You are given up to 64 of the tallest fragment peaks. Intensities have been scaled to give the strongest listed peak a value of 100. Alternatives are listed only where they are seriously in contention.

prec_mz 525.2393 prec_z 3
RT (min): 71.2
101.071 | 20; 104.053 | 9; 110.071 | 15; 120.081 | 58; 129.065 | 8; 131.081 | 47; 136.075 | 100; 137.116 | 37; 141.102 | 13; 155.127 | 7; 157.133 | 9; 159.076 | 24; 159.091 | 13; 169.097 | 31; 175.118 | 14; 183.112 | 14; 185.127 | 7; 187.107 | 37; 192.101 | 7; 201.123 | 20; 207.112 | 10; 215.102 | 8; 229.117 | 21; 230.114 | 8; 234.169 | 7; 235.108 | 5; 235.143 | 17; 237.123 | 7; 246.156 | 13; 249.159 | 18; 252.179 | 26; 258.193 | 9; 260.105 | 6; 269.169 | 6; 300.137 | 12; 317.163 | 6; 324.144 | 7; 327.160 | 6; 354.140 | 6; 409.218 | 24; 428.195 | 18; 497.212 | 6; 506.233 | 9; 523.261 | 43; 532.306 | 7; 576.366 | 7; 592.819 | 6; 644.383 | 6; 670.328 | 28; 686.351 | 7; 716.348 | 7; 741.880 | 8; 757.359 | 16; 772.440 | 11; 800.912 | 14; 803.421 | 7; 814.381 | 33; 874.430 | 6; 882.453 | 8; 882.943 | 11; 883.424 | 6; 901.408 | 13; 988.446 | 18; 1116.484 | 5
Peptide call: SAPAMQSSGSFNYAR (99%)
Modifications: none; Calculated mass: 1572.6991 Da; Matched intensity: 56%; Bonds covered: 10 of 14; From protein: Palladin (PALLD, Q8WX93); Location: 719-733; Neutral mass: 1572.696 Da
Explained peaks: {"Q immonium": 101.071, "M immonium": 104.053, "F immonium": 120.081, "a2": 131.081, "Y immonium": 136.075, "int(AP-CO)": 141.102, "b2": 159.076, "int(AP)": 169.097, "y1": 175.118, "int(SF-CO)": 207.112, "int(SF)": 235.108, "y2": 246.156, "int(MQ)": 260.105, "int(PAM)": 300.137, "y3": 409.218, "int(PAMQ)": 428.195, "y4-NH3": 506.233, "y4": 523.261, "y5": 670.328, "y6": 757.359, "y7": 814.381, "y8": 901.408, "y9": 988.446}

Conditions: The analysed material came from Homo sapiens. Experimental condition: material: cultured cells; method: SILAC triplex (light, medium, heavy), Q Exactive HCD DDA; mixed cell types: embryonic stem cells, embryonic stem cell-derived MSC, bone marrow-derived MSC; extract: nuclear protein fraction; fraction: 12. Digestion protease: trypsin. Fragmented using HCD.